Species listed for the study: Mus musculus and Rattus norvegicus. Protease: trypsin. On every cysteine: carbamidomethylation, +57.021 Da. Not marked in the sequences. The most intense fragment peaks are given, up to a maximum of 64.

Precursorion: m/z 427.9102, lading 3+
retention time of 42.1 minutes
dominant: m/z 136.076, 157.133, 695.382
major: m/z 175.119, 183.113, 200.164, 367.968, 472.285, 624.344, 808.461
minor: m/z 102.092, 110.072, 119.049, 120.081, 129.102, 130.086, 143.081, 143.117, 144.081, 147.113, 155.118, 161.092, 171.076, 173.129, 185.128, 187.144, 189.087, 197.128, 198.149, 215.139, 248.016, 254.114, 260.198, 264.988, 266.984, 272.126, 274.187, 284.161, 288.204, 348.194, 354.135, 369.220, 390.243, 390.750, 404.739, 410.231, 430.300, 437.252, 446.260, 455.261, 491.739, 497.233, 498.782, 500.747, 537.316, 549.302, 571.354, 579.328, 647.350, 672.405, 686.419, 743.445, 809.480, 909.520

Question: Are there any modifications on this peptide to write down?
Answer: No, none.

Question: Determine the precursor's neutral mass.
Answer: 1280.709 Da, where the mass equals 3 times (m/z − 1.00728).

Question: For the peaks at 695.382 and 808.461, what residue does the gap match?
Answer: Gap 113.079: leucine or isoleucine (L/I), residue mass 113.084.

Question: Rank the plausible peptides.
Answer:
1. AITSTLASSFKR: 99%

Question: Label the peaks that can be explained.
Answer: Imm-F at 120.081 | a2 at 157.133 | y1 at 175.119 | b2 at 185.128 | y6^2+ at 348.194 | y7^2+ at 404.739 | y8-H2O^2+ at 446.260 | y8^2+ at 455.261 | y9^2+ at 498.782 | y4 at 537.316 | y10^2+ at 549.302 | y5 at 624.344 | y6 at 695.382 | y7 at 808.461 | y8 at 909.520

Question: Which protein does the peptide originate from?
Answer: Glutamate receptor ionotropic, NMDA 1 (Grin1, P35438, Mus musculus), residues 882 to 893; it is shared, with other genes numbering 2.

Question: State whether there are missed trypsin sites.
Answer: Missed cleavages: 1; C-terminal to K11.

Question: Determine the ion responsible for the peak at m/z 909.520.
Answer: Identity of m/z 909.520: y8 - the last 8 residues (TLASSFKR), charge 1+.

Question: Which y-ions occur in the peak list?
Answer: y1, y4, y5, y6, y7, y8, y9 and y10.